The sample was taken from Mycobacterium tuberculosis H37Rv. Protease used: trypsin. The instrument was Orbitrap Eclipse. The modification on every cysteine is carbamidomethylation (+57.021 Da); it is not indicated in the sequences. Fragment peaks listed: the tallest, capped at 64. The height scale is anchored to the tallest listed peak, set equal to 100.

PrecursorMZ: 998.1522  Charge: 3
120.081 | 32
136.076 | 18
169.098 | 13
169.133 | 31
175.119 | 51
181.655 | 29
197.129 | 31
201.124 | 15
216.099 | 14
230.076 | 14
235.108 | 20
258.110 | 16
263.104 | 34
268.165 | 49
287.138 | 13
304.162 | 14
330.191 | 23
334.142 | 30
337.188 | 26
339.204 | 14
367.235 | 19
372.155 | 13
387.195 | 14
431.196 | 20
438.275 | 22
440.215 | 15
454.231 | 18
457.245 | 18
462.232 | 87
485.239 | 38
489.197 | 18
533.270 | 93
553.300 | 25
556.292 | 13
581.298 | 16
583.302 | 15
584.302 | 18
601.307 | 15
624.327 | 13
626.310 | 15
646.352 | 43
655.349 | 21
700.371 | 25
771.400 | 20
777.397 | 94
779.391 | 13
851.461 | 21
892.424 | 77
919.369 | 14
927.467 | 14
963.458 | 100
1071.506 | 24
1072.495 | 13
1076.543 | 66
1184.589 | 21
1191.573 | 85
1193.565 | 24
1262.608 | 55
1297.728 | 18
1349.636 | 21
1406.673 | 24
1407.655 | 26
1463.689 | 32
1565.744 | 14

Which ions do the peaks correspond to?
imm(F) (120.08) | int AP (169.10) | int PV-CO (169.13) | y1 (175.12) | int PV (197.13) | int TGG (216.10) | int DN (230.08) | a2 (235.11) | int AAD (258.11) | b2 (263.10) | int APV (268.17) | y2-NH3 (287.14) | y2 (304.16) | b3 (334.14) | int APVA (339.20) | int PVAV (367.24) | int AADN (372.16) | y3-H2O (387.20) | b4 (431.20) | int PVAVA (438.28) | y4 (462.23) | y5 (533.27) | b6 (601.31) | y6 (646.35) | b7 (700.37) | b8 (771.40) | y7 (777.40) | y8 (892.42) | y9 (963.46) | b11 (1071.51) | y10 (1076.54) | b12 (1184.59) | y11 (1191.57) | y12 (1262.61) | y13 (1349.64) | y14 (1406.67) | y15 (1463.69)

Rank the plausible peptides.
FDAPVAVAADNLIMTGGSADLADMIAGTER (confidence 0.99)